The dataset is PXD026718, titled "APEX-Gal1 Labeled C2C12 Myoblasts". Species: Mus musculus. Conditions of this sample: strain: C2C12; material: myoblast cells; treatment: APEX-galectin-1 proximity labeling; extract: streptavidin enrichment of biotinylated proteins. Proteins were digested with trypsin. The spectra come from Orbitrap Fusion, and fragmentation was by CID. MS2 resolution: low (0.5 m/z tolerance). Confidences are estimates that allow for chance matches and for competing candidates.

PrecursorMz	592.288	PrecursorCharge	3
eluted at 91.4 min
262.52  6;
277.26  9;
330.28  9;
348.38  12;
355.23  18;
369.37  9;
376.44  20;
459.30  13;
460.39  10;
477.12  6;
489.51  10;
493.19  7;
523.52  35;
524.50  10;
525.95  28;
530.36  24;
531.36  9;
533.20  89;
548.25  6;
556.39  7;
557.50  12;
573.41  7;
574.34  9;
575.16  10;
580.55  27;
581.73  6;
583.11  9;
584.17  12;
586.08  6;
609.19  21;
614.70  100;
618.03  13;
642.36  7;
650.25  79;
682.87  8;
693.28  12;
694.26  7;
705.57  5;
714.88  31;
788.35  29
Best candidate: EAFEAYSDHTTFK[TMT6plex] - confident
Formula: C78[13C]4H116N17[15N]O26
Bonds covered: 8 of 12
Protein match: Plexin-B2 (Plxnb2, B2RXS4)
Protein's organism: Mus musculus
Neutral mass: 1773.842 Da
Residues the ladder does not order: E1-A2, D8-T11
Peak assignments: y1 at 376.44; y2 at 523.52; y2^2 at 262.52; y6^2 at 489.51; y7^2 at 533.20; y8^2 at 614.70; y9^2 at 650.25; y11^2 at 788.35; b3 at 348.38; b5 at 548.25; y10-H2O^2 at 705.57; b3-H2O at 330.28; b4-H2O at 459.30; b5-H2O at 530.36; b11-H2O^2 at 618.03; b9^2 or y11^3 at 525.95; y2+i at 524.50; b5-H2O+i at 531.36